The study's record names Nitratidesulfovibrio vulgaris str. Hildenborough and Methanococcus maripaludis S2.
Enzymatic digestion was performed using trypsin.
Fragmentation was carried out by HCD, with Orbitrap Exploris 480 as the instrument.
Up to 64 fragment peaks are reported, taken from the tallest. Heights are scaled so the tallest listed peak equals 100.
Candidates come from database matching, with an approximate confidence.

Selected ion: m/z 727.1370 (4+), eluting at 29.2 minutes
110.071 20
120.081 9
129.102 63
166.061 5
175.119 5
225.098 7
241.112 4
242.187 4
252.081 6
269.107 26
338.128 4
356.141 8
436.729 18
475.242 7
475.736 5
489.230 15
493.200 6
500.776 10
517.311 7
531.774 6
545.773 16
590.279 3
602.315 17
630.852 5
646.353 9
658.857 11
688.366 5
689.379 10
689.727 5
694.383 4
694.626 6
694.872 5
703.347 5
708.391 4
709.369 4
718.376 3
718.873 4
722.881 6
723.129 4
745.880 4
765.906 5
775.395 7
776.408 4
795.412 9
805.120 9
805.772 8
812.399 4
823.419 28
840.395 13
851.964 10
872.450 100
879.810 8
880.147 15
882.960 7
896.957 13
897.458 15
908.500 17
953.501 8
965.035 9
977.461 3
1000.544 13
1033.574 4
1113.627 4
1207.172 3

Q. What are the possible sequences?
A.
- MHSHPLHHLLIVDDFLKPEEAGTLR	99%

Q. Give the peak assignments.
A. 175.12 = y1; 517.31 = y5; 646.35 = y6; 775.40 = y7; 872.45 = y8; 436.73 = y8++; 1000.54 = y9; 500.78 = y9++; 1113.63 = y10; 630.85 = y11++; 688.37 = y12++; 745.88 = y13++; 795.41 = y14++; 851.96 = y15++; 908.50 = y16++; 965.04 = y17++; 1033.57 = y18++; 689.38 = y18+++; 1207.17 = y21++; 805.12 = y21+++; 879.81 = y23+++; 269.11 = b2; 356.14 = b3; 493.20 = b4; 840.40 = b7; 977.46 = b8; 489.23 = b8++; 545.77 = b9++; 602.32 = b10++; 658.86 = b11++; 708.39 = b12++; 765.91 = b13++; 823.42 = b14++; 896.96 = b15++; 953.50 = b16++; 338.13 = b3-H2O; 241.11 = a2; 812.40 = a7; 722.88 = precursor-NH3++++; 225.10 = internal HS; 242.19 = internal LK; 110.07 = immonium H; 120.08 = immonium F; 723.13 = precursor-NH3++++ 13C; 880.15 = y23+++ 13C; 897.46 = b15++ 13C

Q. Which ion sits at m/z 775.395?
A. m/z 775.395 is labelled y7, which refers to the last 7 residues (EEAGTLR), charge 1+.

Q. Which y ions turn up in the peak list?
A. y1, y5, y6, y7, y8, y9, y10, y11, y12, y13, y14, y15, y16, y17, y18, y21 and y23.